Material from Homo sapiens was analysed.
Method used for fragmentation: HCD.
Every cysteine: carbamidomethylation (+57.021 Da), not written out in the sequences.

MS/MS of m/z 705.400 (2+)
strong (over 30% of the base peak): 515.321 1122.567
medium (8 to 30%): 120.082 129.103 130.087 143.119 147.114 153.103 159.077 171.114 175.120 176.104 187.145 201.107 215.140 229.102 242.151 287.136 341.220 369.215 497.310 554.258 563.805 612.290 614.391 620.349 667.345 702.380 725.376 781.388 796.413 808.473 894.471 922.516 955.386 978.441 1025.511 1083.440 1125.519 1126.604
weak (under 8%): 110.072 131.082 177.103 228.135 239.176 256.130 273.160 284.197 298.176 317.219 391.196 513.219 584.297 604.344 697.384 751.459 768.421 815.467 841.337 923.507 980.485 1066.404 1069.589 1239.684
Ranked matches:
1. AVIGFNGHVPTGLK 99%
PTMs: none | Calculated monoisotopic mass: 1408.7827 Da | Matched intensity: 49% | Cleavages seen: 9 of 13 | Observed mass: 1408.785 Da
Fragment matches:
| m/z | ion |
|---|---|
| 110.072 | immonium H |
| 120.082 | immonium F |
| 129.103 | y1-H2O |
| 130.087 | y1-NH3 |
| 131.082 | internal TG-CO |
| 143.119 | a2 |
| 147.114 | y1 |
| 153.103 | b2-H2O |
| 159.077 | internal TG |
| 171.114 | b2 |
| 256.130 | internal PTG |
| 284.197 | b3 |
| 298.176 | internal VPT |
| 317.219 | y3 |
| 341.220 | b4 |
| 369.215 | internal PTGL |
| 497.310 | y5-H2O |
| 515.321 | y5 |
| 563.805 | y11++ |
| 614.391 | y6 |
| 620.349 | y12++ |
| 768.421 | a8 |
| 796.413 | b8 |
| 808.473 | y8 |
| 922.516 | y9 |
| 1069.589 | y10 |
| 1126.604 | y11 |
| 1239.684 | y12 |